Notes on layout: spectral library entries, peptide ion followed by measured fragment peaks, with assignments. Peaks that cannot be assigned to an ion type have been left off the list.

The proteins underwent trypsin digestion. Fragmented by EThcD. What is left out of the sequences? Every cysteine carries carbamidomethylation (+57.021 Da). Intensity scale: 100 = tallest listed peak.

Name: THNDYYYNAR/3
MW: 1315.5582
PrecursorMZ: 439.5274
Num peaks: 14
136.075 55 Imm-Y
262.134 17 y4²⁺
343.666 24 y5²⁺
360.199 32 y3
397.659 23 b6²⁺
433.521 16 precursor-H2O³⁺
523.262 100 y4
670.307 17 z5
686.325 22 y5
794.308 33 b6
833.370 16 z6
948.397 15 z7
1062.437 15 z8
1088.441 24 c8
Posterior probability: 0.99